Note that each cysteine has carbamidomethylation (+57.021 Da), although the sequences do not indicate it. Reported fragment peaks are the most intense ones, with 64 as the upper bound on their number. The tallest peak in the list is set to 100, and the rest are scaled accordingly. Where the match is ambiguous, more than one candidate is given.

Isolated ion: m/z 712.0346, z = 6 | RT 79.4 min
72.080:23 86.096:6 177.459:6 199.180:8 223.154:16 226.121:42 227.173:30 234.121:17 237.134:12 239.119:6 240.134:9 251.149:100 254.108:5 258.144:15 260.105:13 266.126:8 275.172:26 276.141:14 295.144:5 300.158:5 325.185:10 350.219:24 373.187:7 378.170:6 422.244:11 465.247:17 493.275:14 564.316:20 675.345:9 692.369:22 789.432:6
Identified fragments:
* 275.17 = y2 +QK
* 422.24 = y3 +F
* 493.28 = y4 +A
* 564.32 = y5 +A
* 692.37 = y6 +Q
* 251.15 = b2 +LH
* 350.22 = b3 +V
* 465.25 = b4 +D
* 258.14 = y2-NH3
* 675.35 = y6-NH3
* 223.15 = a2
* 226.12 = int(PQ)
* 237.13 = int(HV)
* 260.11 = int(VC)
* 325.19 = int(PQV)
* 72.08 = immonium V
* 86.10 = immonium L/I
Proposed sequence: LHVDPENFRLLGNVLVCVLAHHFGHDFNPQVQAAFQK, probability 0.60
Observed mass: 4266.164 Da

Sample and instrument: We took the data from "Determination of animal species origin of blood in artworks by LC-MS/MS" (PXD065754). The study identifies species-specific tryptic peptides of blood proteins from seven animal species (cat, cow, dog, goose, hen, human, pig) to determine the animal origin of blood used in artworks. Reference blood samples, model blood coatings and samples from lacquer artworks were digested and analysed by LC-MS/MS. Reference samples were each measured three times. The proteins had been digested by trypsin. Source instrument: timsTOF HT.